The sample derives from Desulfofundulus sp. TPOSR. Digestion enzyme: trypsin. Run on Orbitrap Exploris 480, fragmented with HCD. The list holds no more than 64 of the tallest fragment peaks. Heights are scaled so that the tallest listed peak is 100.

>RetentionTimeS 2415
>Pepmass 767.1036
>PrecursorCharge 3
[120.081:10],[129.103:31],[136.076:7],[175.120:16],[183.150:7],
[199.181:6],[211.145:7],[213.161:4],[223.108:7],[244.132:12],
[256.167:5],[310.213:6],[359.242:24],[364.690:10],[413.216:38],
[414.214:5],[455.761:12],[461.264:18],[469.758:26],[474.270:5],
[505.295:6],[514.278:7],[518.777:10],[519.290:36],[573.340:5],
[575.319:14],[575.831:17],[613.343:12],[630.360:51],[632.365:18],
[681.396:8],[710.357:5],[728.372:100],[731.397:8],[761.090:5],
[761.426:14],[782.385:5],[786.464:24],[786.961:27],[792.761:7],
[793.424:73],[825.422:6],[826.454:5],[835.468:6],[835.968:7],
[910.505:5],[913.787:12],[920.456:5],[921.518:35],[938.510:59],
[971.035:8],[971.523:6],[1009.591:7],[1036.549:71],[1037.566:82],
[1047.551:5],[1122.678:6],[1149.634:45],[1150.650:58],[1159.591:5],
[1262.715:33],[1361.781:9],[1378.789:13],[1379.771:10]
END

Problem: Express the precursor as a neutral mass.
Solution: 2298.289 Da, calculated as (m/z − 1.00728) × 3.

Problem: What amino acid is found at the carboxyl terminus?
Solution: Arginine, i.e. R.

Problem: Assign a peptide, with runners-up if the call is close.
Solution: SRGNVVDPLVLIDKYGVDAIR [secure, 99%]

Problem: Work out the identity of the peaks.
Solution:
  136.076 imm. Y
  175.120 y_1
  183.150 int. PL-CO
  211.145 int. PL
  213.161 int. LV
  244.132 int. DK
  310.213 int. PLV
  359.242 y_3
  364.690 b_7^2
  413.216 b_8^2
  461.264 y_8^2
  469.758 b_9^2
  474.270 y_4
  514.278 b_5
  518.777 y_9^2
  519.290 b_10^2
  573.340 y_5
  575.319 y_10^2
  575.831 b_11^2
  613.343 b_6
  630.360 y_6
  681.396 y_12^2
  710.357 b_7-H2O
  728.372 b_7
  761.090 p-H2O^3
  761.426 p-NH3^3
  786.464 y_14^2
  786.961 y_14^2 M+1
  793.424 y_7
  825.422 b_8
  826.454 b_15-H2O^2
  835.468 b_15^2
  835.968 b_15^2 M+1
  921.518 y_8
  938.510 b_9
  971.035 b_18^2
  1036.549 y_9
  1037.566 b_10
  1149.634 y_10
  1150.650 b_11
  1262.715 y_11
  1361.781 y_12
  1378.789 b_13

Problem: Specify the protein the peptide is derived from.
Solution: Methionine--tRNA ligase (metG, A0A6N7IUB2, Desulfofundulus thermobenzoicus), residues 300 to 320.

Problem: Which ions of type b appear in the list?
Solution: b5, b6, b7, b8, b9, b10, b11, b13, b15 and b18.

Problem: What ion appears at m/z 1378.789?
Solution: The signal at m/z 1378.789 corresponds to b_13, namely the first 13 residues (SRGNVVDPLVLID), charge 1+.